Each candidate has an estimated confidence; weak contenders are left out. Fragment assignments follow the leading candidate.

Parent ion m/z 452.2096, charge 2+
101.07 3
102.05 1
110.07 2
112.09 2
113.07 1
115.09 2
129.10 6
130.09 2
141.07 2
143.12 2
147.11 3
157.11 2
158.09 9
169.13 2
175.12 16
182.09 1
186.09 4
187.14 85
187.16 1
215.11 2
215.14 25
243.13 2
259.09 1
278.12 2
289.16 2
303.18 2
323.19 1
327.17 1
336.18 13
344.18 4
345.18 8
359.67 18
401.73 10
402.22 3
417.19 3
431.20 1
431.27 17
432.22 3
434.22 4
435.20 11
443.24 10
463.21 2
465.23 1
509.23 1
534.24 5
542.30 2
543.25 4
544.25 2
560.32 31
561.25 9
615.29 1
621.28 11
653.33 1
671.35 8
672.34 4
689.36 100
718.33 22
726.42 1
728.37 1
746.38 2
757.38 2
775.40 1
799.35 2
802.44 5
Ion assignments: 175.12 [y1], 289.16 [y2], 463.21 [y3], 534.24 [y4], 621.28 [y5], 718.33 [y6], 359.67 [y6 2+], 186.09 [b2], 157.11 [y1-H2O], 158.09 [a2], 112.09 [Imm-R-NH3]
Call: NAPSAC[Propionamide]NR - 90%
Modified residues: propionamide on C6
Chemical formula: C34H58N14O13S
Explained intensity: 18%
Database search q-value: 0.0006
Source protein: Nitroreductase (Amuc_2097, B2UPM8)
Precursor neutral mass: 902.405 Da

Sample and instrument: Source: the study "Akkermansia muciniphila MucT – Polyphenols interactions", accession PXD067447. Material from Akkermansia muciniphila ATCC BAA-835 was analysed. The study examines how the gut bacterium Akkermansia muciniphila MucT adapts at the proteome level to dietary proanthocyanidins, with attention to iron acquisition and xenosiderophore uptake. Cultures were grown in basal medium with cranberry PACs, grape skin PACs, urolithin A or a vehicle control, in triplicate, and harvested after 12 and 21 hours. Recorded for this sample: strain: MucT (ATCC BAA-835); material: cells; medium: basal medium; treatment: vehicle control; time: 12 h. Proteolysis: trypsin. Instrument used: Orbitrap Exploris 480. Fragmentation used: HCD.